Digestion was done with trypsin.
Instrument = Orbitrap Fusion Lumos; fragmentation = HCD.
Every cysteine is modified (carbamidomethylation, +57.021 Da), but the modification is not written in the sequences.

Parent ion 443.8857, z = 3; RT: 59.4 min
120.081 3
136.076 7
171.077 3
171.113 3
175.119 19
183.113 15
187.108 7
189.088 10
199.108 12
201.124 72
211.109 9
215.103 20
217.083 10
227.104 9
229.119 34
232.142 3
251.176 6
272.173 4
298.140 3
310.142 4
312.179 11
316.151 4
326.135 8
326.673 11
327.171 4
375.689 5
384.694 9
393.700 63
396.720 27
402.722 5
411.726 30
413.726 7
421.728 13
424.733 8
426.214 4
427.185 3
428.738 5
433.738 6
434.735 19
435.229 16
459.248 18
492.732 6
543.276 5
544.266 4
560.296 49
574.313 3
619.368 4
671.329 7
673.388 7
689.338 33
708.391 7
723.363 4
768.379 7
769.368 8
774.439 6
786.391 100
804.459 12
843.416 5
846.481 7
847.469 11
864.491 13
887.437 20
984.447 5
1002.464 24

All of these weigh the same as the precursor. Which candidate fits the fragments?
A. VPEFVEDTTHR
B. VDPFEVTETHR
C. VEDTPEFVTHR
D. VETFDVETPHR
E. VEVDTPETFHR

Candidate E. The b and y ions that match come to 2 for A, 3 for B, 3 for C, 3 for D and 11 for E.

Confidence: 99%
Matched peaks: 786.391 y6 | 201.124 a2 | 393.700 y6^2 | 560.296 y4 | 229.119 b2 | 689.338 y5 | 1002.464 y8 | 887.437 y7 | 215.103 internal VD | 175.119 y1 | 459.248 y3 | 199.108 internal TP | 312.179 y2 | 189.088 internal DT-CO | 217.083 internal DT | 384.694 y6-H2O^2 | 211.109 b2-H2O | 227.104 internal PE | 769.368 y6-NH3 | 187.108 internal VD-CO | 671.329 y5-H2O | 768.379 y6-H2O | 492.732 y8-H2O^2 | 984.447 y8-H2O | 316.151 internal VDT | 544.266 b5 | 298.140 internal VDT-H2O | 120.081 imm F | 171.113 internal TP-CO